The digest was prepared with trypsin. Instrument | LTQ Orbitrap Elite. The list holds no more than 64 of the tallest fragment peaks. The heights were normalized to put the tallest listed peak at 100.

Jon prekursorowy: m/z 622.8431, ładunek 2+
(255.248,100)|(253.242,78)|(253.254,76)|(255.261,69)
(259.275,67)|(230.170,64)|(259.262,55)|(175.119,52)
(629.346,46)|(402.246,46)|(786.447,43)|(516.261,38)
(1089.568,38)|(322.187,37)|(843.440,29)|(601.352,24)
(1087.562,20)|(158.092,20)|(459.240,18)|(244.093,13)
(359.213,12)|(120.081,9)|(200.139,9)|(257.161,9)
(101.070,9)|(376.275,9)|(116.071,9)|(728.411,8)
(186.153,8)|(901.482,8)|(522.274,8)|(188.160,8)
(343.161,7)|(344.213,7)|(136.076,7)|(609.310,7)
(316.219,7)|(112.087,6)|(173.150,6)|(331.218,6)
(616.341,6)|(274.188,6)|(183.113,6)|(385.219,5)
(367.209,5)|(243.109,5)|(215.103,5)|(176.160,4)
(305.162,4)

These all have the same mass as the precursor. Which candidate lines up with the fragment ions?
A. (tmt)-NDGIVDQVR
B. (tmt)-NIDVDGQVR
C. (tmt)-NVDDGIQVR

Answer: A, (tmt)-NDGIVDQVR.

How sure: 0.99
Peaks accounted for: 230.170 cleaved tag; 175.119 y1; 629.346 b4; 402.246 y3; 786.447 y7; 516.261 b3; 843.440 b6; 601.352 a4; 158.092 y1-NH3; 459.240 b2; 257.161 y2-NH3; 101.070 Imm-Q; 728.411 b5; 901.482 y8; 343.161 int VDQ; 344.213 b1; 316.219 a1; 112.087 Imm-R-NH3; 616.341 y5; 274.188 y2; 385.219 y3-NH3